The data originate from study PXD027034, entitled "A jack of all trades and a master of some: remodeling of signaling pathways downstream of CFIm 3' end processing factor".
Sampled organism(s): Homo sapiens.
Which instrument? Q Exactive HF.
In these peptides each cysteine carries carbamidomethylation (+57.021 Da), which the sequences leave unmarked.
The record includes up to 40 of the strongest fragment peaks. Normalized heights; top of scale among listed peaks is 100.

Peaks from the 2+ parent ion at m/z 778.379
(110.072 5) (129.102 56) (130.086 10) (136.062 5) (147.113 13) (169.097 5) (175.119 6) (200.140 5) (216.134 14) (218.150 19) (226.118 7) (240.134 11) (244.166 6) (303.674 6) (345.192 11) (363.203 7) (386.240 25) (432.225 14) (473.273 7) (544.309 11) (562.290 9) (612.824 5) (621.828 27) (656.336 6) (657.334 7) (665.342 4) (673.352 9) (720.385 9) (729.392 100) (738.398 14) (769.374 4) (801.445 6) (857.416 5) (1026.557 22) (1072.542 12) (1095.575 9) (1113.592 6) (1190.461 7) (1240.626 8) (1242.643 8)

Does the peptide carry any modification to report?
Yes, report phosphorylation on S4.

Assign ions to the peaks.
147.113 -> y1 +K; 218.150 -> y2 +A; 386.240 -> y4 +PA; 473.273 -> y5 +S; 544.309 -> y6 +A; 673.352 -> y7 +E; 801.445 -> y8 +K; 1026.557 -> y10 +PQ; 216.134 -> b2 +SK; 363.203 -> b3 +F; 129.102 -> y1-H2O; 130.086 -> y1-NH3; 200.140 -> y2-H2O; 1095.575 -> y11-H3PO4; 1242.643 -> y12-H3PO4; 621.828 -> y12-H3PO4²⁺; 345.192 -> b3-H2O; 432.225 -> b4-H3PO4; 657.334 -> b6-H3PO4; 1072.542 -> b10-H3PO4; 1240.626 -> b12-H3PO4; 729.392 -> precursor-H3PO4²⁺; 769.374 -> precursor-H2O²⁺; 169.097 -> internal PA; 226.118 -> internal PQ; 240.134 -> internal PAA

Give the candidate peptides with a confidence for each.
SKFS(ph)PQKEASPAAK, probability 0.99

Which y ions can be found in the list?
y1, y2, y4, y5, y6, y7, y8 and y10.

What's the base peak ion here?
That's precursor-H3PO4²⁺ at m/z 729.392, in other words the whole peptide after loss of phosphoric acid.

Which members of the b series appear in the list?
b2 and b3.

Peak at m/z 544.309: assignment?
What appears at m/z 544.309 is y6, namely the last 6 residues (ASPAAK), charge 1+.